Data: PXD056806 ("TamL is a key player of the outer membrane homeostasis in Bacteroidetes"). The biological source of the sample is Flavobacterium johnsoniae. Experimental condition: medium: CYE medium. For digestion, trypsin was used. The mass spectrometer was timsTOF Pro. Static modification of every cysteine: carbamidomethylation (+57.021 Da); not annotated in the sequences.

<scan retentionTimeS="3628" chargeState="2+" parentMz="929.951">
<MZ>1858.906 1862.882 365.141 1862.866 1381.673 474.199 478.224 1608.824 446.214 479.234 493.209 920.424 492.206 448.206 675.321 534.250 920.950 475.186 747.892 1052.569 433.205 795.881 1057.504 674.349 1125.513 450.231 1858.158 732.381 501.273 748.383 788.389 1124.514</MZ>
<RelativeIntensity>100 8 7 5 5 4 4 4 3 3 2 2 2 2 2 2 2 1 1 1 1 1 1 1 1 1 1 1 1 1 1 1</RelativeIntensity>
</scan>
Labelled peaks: 365.14 (b3), 448.21 (y4), 478.22 (b4), 674.35 (b6), 747.89 (y14²⁺), 920.42 (y8), 920.95 (parent-H2O²⁺), 1052.57 (b10), 1057.50 (y9), 1381.67 (y13), 1608.82 (y15), 1858.91 (parent)
Interpretation: SYNLPVGAHLMVEN(deam)GEK
Match probability: 0.70